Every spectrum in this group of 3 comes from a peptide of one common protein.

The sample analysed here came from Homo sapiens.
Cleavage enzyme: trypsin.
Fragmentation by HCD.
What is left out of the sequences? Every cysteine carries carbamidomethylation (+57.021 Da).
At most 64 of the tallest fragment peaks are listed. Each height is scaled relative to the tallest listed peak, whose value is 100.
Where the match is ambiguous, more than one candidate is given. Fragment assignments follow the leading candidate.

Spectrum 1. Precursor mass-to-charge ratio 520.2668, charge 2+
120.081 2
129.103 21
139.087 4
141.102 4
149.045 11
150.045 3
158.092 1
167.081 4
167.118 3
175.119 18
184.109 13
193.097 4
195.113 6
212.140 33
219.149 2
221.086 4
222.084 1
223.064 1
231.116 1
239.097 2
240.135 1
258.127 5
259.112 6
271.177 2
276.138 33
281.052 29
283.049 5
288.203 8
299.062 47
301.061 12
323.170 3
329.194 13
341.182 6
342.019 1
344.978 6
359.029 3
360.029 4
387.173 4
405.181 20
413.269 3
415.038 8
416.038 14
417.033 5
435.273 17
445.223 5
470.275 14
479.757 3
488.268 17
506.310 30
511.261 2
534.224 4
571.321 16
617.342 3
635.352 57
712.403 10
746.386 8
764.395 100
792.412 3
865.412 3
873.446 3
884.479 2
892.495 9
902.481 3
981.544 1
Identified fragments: 175.119 is y1, 288.203 is y2, 435.273 is y3, 506.310 is y4, 635.352 is y5, 764.395 is y6, 892.495 is y7, 276.138 is b2, 405.181 is b3, 534.224 is b4, 865.412 is b7, 158.092 is y1-NH3, 271.177 is y2-NH3, 617.342 is y5-H2O, 746.386 is y6-H2O, 212.140 is b2-CH4SO, 258.127 is b2-H2O, 259.112 is b2-NH3, 341.182 is b3-CH4SO, 387.173 is b3-H2O, 488.268 is precursor-CH4SO(2+), 511.261 is precursor-H2O(2+), 120.081 is imm. F
Candidate: M[Oxidation]KEEAFLR
Posterior probability: 99%

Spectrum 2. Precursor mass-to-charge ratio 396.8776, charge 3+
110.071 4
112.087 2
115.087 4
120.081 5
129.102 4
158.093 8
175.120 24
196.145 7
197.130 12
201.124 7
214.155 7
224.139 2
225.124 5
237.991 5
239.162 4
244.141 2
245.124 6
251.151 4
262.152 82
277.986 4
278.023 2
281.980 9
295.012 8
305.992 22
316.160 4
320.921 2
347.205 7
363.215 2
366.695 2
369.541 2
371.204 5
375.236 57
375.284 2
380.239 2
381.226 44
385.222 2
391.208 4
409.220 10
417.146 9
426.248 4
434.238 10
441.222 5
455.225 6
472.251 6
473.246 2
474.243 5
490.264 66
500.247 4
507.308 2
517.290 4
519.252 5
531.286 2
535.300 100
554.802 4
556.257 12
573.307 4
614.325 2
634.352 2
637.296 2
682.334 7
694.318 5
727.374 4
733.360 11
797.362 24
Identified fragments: 175.120 is y1, 262.152 is y2, 375.236 is y3, 490.264 is y4, 637.296 is y5, 694.318 is y6, 474.243 is y8(2+), 158.093 is y1-NH3, 244.141 is y2-H2O, 245.124 is y2-NH3, 472.251 is y4-H2O, 727.374 is y7-CH4SO, 224.139 is b2-H2O, 225.124 is b2-NH3, 380.239 is b3-H2O, 381.226 is b3-NH3, 535.300 is b5-NH3, 682.334 is b6-NH3, 797.362 is b7-NH3, 214.155 is a2, 201.124 is internal LS, 417.146 is internal PGM[Oxidation]D, 112.087 is imm. R-NH3
Candidate: QLRPGM[Oxidation]DLSR
Posterior probability: 99%

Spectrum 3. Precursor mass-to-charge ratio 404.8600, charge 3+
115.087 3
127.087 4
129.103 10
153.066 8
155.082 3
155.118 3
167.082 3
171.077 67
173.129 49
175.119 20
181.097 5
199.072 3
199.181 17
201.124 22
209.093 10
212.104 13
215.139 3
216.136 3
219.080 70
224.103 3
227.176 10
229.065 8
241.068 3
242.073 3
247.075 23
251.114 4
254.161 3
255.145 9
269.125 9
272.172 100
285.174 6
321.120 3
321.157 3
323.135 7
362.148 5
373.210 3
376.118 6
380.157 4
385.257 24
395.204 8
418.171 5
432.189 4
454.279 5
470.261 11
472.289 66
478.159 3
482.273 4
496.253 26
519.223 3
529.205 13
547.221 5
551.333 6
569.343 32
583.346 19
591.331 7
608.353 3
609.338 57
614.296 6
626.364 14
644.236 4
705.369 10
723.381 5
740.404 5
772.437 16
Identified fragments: 175.119 is y1, 272.172 is y2, 385.257 is y3, 472.289 is y4, 569.343 is y5, 285.174 is y5(2+), 626.364 is y6, 740.404 is y7, 247.075 is b2, 376.118 is b3, 644.236 is b6, 254.161 is y2-H2O, 255.145 is y2-NH3, 454.279 is y4-H2O, 551.333 is y5-H2O, 608.353 is y6-H2O, 609.338 is y6-NH3, 723.381 is y7-NH3, 229.065 is b2-H2O, 219.080 is a2, 127.087 is internal GP-CO, 155.082 is internal GP, 173.129 is internal SL-CO, 201.124 is internal SL, 212.104 is internal PN, 269.125 is internal PNG
Candidate: DMEPNGPSLPR
Posterior probability: 99%

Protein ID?
Oxysterol-binding protein-related protein 5 (OSBPL5, Q9H0X9).

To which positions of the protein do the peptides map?
MKEEAFLR (1-8), DMEPNGPSLPR (48-58), QLRPGMDLSR (377-386).

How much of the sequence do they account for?
In residues: 29 of 879, or 3%.